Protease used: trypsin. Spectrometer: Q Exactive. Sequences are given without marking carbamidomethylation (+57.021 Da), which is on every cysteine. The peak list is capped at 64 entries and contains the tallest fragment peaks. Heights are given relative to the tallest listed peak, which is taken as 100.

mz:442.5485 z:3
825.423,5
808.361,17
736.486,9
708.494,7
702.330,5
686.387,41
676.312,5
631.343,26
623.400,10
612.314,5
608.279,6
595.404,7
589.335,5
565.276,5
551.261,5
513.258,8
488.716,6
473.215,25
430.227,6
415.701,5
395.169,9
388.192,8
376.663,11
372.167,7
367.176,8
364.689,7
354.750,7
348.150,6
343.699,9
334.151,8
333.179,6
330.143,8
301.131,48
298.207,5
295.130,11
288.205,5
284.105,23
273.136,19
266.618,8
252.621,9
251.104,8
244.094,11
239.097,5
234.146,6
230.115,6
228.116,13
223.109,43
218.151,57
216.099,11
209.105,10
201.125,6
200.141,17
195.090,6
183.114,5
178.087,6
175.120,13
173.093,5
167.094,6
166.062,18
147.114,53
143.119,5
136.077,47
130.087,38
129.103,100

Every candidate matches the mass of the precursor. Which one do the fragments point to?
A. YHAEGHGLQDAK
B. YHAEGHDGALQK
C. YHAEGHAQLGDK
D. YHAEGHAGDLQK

Pick A, YHAEGHGLQDAK.

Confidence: 0.99
Ion assignments: y1-H2O 129.103, y1-NH3 130.087, imm Y 136.077, y1 147.114, y3^2 167.094, y2-H2O 200.141, y2-NH3 201.125, y2 218.151, b4^2 251.104, a2 273.136, b2 301.131, y3 333.179, b6^2 348.150, b3 372.167, b7^2 376.663, y11^3 388.192, HAEG internal 395.169, b9-NH3^2 488.716, y10^2 513.258, y6 631.343, y8 825.423